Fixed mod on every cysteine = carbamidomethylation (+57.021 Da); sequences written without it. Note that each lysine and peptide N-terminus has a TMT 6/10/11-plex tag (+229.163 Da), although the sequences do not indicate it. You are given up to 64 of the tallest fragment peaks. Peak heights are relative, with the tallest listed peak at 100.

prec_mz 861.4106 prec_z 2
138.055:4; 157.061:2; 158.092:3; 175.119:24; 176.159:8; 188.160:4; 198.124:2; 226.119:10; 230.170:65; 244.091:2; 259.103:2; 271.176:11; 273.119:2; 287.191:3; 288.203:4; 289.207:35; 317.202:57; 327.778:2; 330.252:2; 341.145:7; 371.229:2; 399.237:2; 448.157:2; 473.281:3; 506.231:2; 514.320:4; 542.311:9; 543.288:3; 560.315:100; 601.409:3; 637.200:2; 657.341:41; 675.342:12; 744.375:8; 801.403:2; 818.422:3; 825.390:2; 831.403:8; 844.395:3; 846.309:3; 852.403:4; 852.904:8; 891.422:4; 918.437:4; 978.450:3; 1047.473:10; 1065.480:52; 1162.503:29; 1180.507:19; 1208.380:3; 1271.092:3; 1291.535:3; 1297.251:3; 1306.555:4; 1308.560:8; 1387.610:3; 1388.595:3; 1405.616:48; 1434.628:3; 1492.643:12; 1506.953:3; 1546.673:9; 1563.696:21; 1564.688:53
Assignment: SPQDSSSEDSGQLR
How sure: 0.99
Chemical formula: C65[13C]4H113N20[15N]O30
Explained intensity: 80%
Bonds covered: 13 of 13
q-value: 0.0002
Protein's organism: Homo sapiens
Neutral mass: 1720.807 Da
Assigned peaks:
138.055:4 unknown; 157.061:2 unknown; 158.092:3 y1-NH3; 175.119:24 y1; 176.159:8 unknown; 188.160:4 unknown; 198.124:2 PQ-CO internal; 226.119:10 PQ internal; 230.170:65 intact tag; 244.091:2 QD internal; 259.103:2 unknown; 271.176:11 y2-NH3; 273.119:2 SGQ internal; 287.191:3 unknown; 288.203:4 y2; 289.207:35 a1; 317.202:57 b1; 327.778:2 unknown; 330.252:2 unknown; 341.145:7 PQD internal; 371.229:2 unknown; 399.237:2 y3-NH3; 448.157:2 unknown; 473.281:3 y4; 506.231:2 unknown; 514.320:4 a3; 542.311:9 b3; 543.288:3 y5-NH3; 560.315:100 y5; 601.409:3 unknown; 637.200:2 unknown; 657.341:41 b4; 675.342:12 y6; 744.375:8 b5; 801.403:2 unknown; 818.422:3 unknown; 825.390:2 unknown; 831.403:8 b6; 844.395:3 unknown; 846.309:3 unknown; 852.403:4 p-H2O(2+); 852.904:8 p-NH3(2+); 891.422:4 y8; 918.437:4 b7; 978.450:3 y9; 1047.473:10 b8; 1065.480:52 y10; 1162.503:29 b9; 1180.507:19 y11; 1208.380:3 unknown; 1271.092:3 unknown; 1291.535:3 y12-NH3; 1297.251:3 unknown; 1306.555:4 b11; 1308.560:8 y12; 1387.610:3 y13-H2O; 1388.595:3 y13-NH3; 1405.616:48 y13; 1434.628:3 b12; 1492.643:12 unknown; 1506.953:3 unknown; 1546.673:9 unknown; 1563.696:21 unknown; 1564.688:53 unknown

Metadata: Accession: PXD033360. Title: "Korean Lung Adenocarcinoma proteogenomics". Taxon: Homo sapiens. The sample: material: lung tissue; clinical group: never-smoker lung adenocarcinoma without EGFR or ALK alteration; extract: tryptic peptides, high-pH reversed-phase fraction, global proteome; fraction: 24. Enzyme used for proteolysis: trypsin. Setup: Q Exactive, HCD.